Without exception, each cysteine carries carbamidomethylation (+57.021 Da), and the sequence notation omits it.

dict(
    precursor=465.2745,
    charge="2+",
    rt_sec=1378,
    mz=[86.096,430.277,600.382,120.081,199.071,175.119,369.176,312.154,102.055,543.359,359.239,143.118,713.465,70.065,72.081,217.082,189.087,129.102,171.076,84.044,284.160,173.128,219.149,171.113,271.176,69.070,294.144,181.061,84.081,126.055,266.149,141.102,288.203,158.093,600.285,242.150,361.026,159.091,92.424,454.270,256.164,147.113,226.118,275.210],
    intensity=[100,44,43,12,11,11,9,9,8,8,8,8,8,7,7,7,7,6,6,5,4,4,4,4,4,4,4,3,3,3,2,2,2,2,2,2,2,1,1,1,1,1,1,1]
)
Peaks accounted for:
  84.044 imm E-H2O
  86.096 imm L/I
  102.055 a1
  143.118 int. IG-CO
  158.093 y1-NH3
  171.113 int. IG
  175.119 y1
  189.087 a2
  199.071 b2-H2O
  217.082 b2
  242.150 int. GIA
  256.164 int. IAA
  271.176 y2-NH3
  288.203 y2
  312.154 b3-H2O
  359.239 y3
  369.176 b4-H2O
  430.277 y4
  543.359 y5
  600.382 y6
  713.465 y7
Possible identities:
  ESIGIAALR (99%)
Elemental formula: C40H72N12O13; Calculated mass: 928.5342 Da; Mass error: +0.3 ppm; Explained intensity: 78%; Organism: Helicobacter pylori; Observed mass: 928.534 Da

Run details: Proteolysis: trypsin.